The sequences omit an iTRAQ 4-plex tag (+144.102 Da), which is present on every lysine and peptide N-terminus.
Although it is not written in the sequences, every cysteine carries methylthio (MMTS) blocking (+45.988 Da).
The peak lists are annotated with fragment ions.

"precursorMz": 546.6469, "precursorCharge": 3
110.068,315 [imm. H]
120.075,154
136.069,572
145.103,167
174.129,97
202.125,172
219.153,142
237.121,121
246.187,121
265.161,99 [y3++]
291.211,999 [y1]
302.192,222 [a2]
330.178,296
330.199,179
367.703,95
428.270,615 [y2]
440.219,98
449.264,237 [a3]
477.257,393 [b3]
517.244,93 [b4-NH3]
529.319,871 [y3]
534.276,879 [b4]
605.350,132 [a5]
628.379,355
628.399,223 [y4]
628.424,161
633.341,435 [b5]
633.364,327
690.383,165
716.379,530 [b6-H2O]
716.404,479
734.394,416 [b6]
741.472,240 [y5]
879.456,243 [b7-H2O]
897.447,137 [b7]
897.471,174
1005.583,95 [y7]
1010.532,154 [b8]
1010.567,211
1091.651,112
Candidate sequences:
1) GQFGVTYLVTHK	99%
Theoretical neutral mass: 1636.9181 Da; Mass error: +0.5 ppm; Intensity explained: 64%; Backbone bonds with an ion: 9 of 11; Order taken from the database: G1-F3

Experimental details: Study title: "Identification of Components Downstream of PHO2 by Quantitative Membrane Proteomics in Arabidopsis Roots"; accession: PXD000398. Material from Arabidopsis thaliana was analysed. The study searched for proteins downstream of the ubiquitin-conjugating enzyme PHO2 in Arabidopsis roots. It used iTRAQ-labelled quantitative membrane proteomics, comparing wild type and the pho2 mutant under two phosphate growth conditions, with SCX-fractionated replicate sets. Sample details: material: root; fraction: SCX fraction 48. Peptides were generated by digestion with trypsin. Source instrument: TripleTOF 5600.